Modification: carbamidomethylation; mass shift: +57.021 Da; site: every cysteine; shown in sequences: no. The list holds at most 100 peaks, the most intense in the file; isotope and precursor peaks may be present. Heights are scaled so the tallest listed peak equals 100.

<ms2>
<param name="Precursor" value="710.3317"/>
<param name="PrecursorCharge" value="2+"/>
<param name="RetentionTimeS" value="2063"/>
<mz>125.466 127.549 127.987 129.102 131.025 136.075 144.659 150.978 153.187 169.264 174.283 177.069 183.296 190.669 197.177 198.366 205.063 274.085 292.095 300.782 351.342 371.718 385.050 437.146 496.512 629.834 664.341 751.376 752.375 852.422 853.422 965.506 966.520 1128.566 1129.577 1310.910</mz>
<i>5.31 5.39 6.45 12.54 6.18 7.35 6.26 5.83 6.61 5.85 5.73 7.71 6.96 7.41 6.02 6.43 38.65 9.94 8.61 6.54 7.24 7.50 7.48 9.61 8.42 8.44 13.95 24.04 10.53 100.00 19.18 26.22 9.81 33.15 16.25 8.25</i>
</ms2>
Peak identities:
* 664.341 = y6
* 751.376 = y7
* 852.422 = y8
* 965.506 = y9
* 1128.566 = y10
* 205.063 = b2
* 292.095 = b3
* 274.085 = b3-H2O
* 437.146 = b4-H2O
* 177.069 = a2
* 136.075 = imm(Y)
* 752.375 = y7 iso1
* 853.422 = y8 iso1
* 1129.577 = y10 iso1
Proposed peptide: M(+15.99)GSYITSSIGTMR (high)
Modified residues: oxidation on M1; Chemical formula: C58H98N16O21S2; Calculated mass: 1418.6534 Da; Precursor mass error: -3.2 ppm; Matched intensity: 67%; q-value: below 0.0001; Protein: ABC transporter permease (Fjoh_0449, A5FMT4); Taxon: Flavobacterium johnsoniae; Order not shown by the fragments: M1-G2, S8-R13

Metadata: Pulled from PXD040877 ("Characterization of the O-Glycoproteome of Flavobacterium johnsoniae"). Sample species: Flavobacterium johnsoniae UW101. Conditions of this sample: strain: UW101; extract: SDS-PAGE gel bands, trypsin digest. Cleaved with trypsin. The mass spectrometer used for acquisition was Orbitrap Fusion Lumos.